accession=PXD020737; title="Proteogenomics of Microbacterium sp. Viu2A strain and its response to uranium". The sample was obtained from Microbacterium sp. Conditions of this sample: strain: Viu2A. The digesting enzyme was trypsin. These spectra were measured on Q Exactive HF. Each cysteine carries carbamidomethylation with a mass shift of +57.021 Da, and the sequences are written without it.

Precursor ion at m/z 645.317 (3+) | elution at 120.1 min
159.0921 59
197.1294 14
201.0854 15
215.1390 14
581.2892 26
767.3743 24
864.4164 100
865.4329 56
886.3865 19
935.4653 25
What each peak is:
* 159.0921 = imm(W)
* 201.0854 = internal-AE
* 215.1390 = a2+
* 581.2892 = y5+
* 767.3743 = y6+
* 864.4164 = y7+
* 886.3865 = b8+
* 935.4653 = y8+
Possible sequences:
* ELWAEADAIAPWEGTFK 0.90
Calculated mass: 1932.9258 Da | Intensity explained: 80% | Precursor neutral mass: 1932.929 Da | Residues whose order the peaks leave open: E1-A8, E13-K17